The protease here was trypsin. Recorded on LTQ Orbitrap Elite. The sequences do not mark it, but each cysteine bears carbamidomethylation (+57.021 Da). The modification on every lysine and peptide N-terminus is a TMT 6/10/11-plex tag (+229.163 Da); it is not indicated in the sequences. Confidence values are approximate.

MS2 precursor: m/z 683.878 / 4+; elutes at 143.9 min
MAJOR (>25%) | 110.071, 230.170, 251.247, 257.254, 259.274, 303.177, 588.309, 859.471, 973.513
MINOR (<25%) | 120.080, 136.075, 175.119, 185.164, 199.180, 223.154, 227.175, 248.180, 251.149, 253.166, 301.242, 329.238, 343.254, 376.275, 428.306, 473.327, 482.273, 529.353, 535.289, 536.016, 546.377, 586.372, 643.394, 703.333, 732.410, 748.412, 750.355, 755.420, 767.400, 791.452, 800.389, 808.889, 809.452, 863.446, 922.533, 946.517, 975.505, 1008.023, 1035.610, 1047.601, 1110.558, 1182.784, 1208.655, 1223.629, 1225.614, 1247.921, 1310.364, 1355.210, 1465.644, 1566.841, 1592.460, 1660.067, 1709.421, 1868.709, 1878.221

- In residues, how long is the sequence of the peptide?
  24 residues.

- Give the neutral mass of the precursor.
  2731.483 Da. Working: subtract the proton mass 1.00728 from the m/z, then multiply by 4.

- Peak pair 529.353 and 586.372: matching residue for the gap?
  With a residue mass of 57.021, glycine (G) matches the gap of 57.019.

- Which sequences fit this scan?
    VVTGGTDNHLILVDLRPN(deam)GIDGAR - 99%

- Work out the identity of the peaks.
  110.071	imm(H)
175.119	y1+
199.180	internal LI-CO
223.154	internal HL-CO
227.175	internal LI
230.170	cleaved tag
251.149	internal HL
301.242	a1+
303.177	y3+
329.238	b1+
428.306	b2+
482.273	internal DLRP
529.353	b3+
535.289	y10++
586.372	b4+
588.309	y6+
643.394	b5+
703.333	y7+
755.420	y14++
800.389	y8+
859.471	b7+
973.513	b8+

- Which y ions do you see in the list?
  y1, y3, y6, y7, y8, y10 and y14.

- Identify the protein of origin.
  Glycine hydroxymethyltransferase (MGAL_10B065489, A0A8B6D9L9), residues 120 to 143.